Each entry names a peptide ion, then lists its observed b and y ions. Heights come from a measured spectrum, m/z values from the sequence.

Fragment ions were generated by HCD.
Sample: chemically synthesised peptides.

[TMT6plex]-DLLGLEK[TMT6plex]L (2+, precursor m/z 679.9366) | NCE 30
(345.197; 76) "b1"
(458.281; 64) "b2"
(489.360; 48) "y2"
(571.365; 89) "b3"
(614.389; 100) "b7++"
(618.402; 33) "y3"
(628.387; 25) "b4"
(731.486; 19) "y4"
(741.471; 31) "b5"
(788.508; 87) "y5"
(870.513; 34) "b6"
(901.592; 46) "y6"
(1014.676; 36) "y7"

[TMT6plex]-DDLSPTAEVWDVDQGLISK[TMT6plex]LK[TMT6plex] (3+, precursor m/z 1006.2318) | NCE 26
(345.197; 8) "b1"
(376.276; 30) "y1"
(460.224; 41) "b2"
(467.328; 9) "y4++"
(489.360; 16) "y2"
(573.308; 16) "b3"
(608.923; 12) "y7++"
(660.340; 26) "b4"
(672.953; 100) "y8++"
(730.466; 13) "y9++"
(780.000; 42) "y10++"
(837.514; 9) "y11++"
(846.618; 11) "y3"
(858.441; 7) "b6"
(930.553; 15) "y12++"
(933.650; 33) "y4"
(1046.734; 9) "y5"
(1058.520; 14) "b8"
(1157.589; 17) "b9"
(1179.178; 26) "y17++"
(1216.839; 16) "y7"
(1222.694; 10) "y18++"
(1279.236; 16) "y19++"
(1336.749; 10) "y20++"
(1672.790; 10) "b13"

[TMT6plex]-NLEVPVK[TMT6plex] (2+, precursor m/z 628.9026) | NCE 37
(344.213; 32) "b1"
(376.276; 35) "y1"
(457.297; 17) "b2"
(475.344; 4) "y2"
(572.397; 100) "y3"
(586.340; 81) "b3"
(671.465; 21) "y4"
(685.408; 50) "b4"
(800.508; 10) "y5"
(881.529; 7) "b6"
(913.592; 7) "y6"

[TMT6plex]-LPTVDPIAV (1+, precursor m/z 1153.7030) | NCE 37
(189.123; 1) "y2"
(343.254; 100) "b1"
(399.260; 7) "y4"
(440.307; 7) "b2"
(541.355; 25) "b3"
(640.423; 9) "b4"
(755.450; 44) "b5"
(811.456; 1) "y8"
(852.503; 3) "b6"
(965.587; 2) "b7"

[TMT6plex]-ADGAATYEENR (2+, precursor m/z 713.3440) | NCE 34
(175.119; 38) "y1"
(289.162; 91) "y2"
(301.207; 28) "b1"
(416.234; 100) "b2"
(418.204; 35) "y3"
(473.256; 9) "b3"
(544.293; 20) "b4"
(547.247; 4) "y4"
(615.330; 32) "b5"
(710.310; 7) "y5"
(716.378; 40) "b6"
(811.358; 7) "y6"
(879.441; 18) "b7"
(882.395; 8) "y7"
(953.432; 5) "y8"
(1008.484; 31) "b8"
(1010.454; 64) "y9"
(1125.481; 20) "y10"
(1137.526; 32) "b9"
(1251.569; 12) "b10"

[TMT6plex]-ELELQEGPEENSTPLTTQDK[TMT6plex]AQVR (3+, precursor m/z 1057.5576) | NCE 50
(175.119; 13) "y1"
(274.187; 3) "y2"
(359.213; 67) "b1"
(402.246; 2) "y3"
(415.774; 3) "y5++"
(472.297; 39) "b2"
(473.283; 11) "y4"
(601.339; 100) "b3"
(714.424; 28) "b4"
(830.541; 12) "y5"
(842.482; 18) "b5"
(945.568; 1) "y6"
(971.525; 7) "b6"
(1028.546; 7) "b7"
(1073.626; 2) "y7"
(1174.674; 2) "y8"
(1485.859; 1) "y11"

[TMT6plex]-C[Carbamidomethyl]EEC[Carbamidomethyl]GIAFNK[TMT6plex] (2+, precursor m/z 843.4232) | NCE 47
(376.276; 43) "y1"
(390.201; 100) "b1"
(490.319; 20) "y2"
(519.243; 59) "b2"
(637.387; 10) "y3"
(648.286; 44) "b3"
(708.424; 9) "y4"
(808.317; 35) "b4"
(865.338; 51) "b5"
(878.530; 1) "y6"
(978.422; 12) "b6"
(1049.459; 5) "b7"

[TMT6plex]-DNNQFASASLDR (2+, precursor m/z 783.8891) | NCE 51
(175.119; 100) "y1"
(290.146; 8) "y2"
(345.197; 54) "b1"
(403.230; 3) "y3"
(459.240; 32) "b2"
(490.262; 5) "y4"
(561.299; 4) "y5"
(573.283; 37) "b3"
(648.331; 4) "y6"
(701.342; 37) "b4"
(719.368; 2) "y7"
(848.410; 6) "b5"
(866.437; 2) "y8"
(919.447; 3) "b6"
(1006.479; 1) "b7"

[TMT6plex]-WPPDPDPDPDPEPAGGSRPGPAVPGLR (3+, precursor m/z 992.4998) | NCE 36
(175.119; 4) "y1"
(416.250; 15) "b1"
(442.277; 4) "y4"
(513.302; 1) "b2"
(694.891; 18) "y15++"
(725.382; 12) "b4"
(807.939; 100) "y17++"
(863.510; 8) "y9"
(913.979; 24) "y19++"
(937.462; 5) "b6"
(1020.019; 9) "y21++"
(1126.059; 3) "y23++"
(1149.541; 2) "b8"
(1361.621; 2) "b10"
(1614.871; 1) "y17"

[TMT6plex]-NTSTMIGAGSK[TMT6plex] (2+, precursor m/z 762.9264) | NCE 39
(344.213; 45) "b1"
(376.276; 100) "y1"
(445.261; 20) "b2"
(463.308; 14) "y2"
(520.329; 39) "y3"
(532.293; 30) "b3"
(591.366; 19) "y4"
(633.341; 48) "b4"
(648.388; 94) "y5"
(761.472; 36) "y6"
(764.381; 67) "b5"
(877.465; 34) "b6"
(892.512; 18) "y7"
(934.487; 22) "b7"
(993.560; 11) "y8"
(1005.524; 12) "b8"
(1062.545; 6) "b9"
(1080.592; 13) "y9"
(1181.640; 13) "y10"